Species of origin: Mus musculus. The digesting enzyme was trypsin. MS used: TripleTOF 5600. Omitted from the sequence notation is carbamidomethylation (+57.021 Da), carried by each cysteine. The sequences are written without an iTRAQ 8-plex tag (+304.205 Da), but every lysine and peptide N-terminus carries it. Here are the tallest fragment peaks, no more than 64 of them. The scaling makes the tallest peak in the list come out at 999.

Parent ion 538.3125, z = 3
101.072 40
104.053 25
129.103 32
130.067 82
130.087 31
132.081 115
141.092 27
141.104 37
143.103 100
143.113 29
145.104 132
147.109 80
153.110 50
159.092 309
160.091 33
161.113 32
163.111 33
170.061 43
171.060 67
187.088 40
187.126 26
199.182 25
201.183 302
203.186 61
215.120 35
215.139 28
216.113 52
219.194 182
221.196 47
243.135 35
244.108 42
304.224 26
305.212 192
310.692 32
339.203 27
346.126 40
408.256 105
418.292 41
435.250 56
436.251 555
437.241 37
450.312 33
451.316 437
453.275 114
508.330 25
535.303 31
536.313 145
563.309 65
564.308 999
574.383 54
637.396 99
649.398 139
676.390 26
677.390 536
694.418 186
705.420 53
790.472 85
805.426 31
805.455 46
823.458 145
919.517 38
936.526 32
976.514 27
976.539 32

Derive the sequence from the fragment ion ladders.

In neutral form, the 3+ precursor at m/z 538.3125 has a mass of 1611.916 Da.

y-ion ladder, read starting at the C-terminus, from H2O plus a proton (19.018):
y1 451.316: +432.298 = K(+304.21)
y2 637.396: +186.080 = W
y3 694.418: +57.022 = G
y4 823.458: +129.040 = E
Spacing between the final y ion and MH+: 789.46 = a gap, left open

b ladder as read from the N-terminus, with a proton (1.007) as the base:
b1 436.251: +435.244 = M with the terminal +304.21
b2 564.308: +128.057 = Q
b3 677.390: +113.082 = L/I
b4 790.472: +113.082 = L/I
b5 919.517: +129.045 = E
b6 976.539: +57.022 = G
Step from the last b ion to MH+ less water: 618.37 = possibly K(+304.21) + W (order not shown)

Answer: the peptide is MQILEGWK, with calculated mass 1611.927 Da. These steps cannot tell L from I.

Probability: 0.99
Ions assigned: 101.072 is imm(Q), 104.053 is imm(M), 159.092 is imm(W), 216.113 is int GW-CO, 244.108 is int GW, 305.212 is tag ion, 408.256 is a1, 436.251 is b1, 451.316 is y1, 536.313 is a2, 564.308 is b2, 637.396 is y2, 649.398 is a3, 677.390 is b3, 694.418 is y3, 790.472 is b4, 805.455 is y4-H2O, 823.458 is y4, 919.517 is b5, 976.539 is b6